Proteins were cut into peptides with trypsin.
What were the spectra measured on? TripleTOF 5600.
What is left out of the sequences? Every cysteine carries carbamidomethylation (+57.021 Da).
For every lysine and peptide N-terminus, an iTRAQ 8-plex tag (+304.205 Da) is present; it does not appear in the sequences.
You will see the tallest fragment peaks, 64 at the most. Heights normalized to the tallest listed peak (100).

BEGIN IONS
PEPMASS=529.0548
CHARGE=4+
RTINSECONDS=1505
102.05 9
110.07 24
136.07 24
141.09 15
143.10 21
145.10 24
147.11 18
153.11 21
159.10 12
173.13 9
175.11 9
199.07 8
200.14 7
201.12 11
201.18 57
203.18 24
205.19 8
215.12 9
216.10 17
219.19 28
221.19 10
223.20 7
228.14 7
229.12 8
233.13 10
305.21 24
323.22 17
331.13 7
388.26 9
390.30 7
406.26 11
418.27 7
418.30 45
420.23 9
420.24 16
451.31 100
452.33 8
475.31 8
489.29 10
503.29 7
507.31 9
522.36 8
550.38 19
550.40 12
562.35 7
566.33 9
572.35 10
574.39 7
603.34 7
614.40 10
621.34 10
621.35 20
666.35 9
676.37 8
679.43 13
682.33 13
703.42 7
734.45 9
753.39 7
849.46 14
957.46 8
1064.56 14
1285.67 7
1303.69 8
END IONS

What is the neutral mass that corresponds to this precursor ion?
2112.190 Da, where the mass equals 4 times (m/z − 1.00728).

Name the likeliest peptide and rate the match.
- TTNLDTNIGSLEVK [99%]

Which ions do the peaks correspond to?
451.31 y1, 550.38 y2, 679.43 y3, 406.26 b1, 507.31 b2, 621.35 b3, 734.45 b4, 849.46 b5, 1064.56 b7, 489.29 b2-18, 603.34 b3-18, 1303.69 b10-18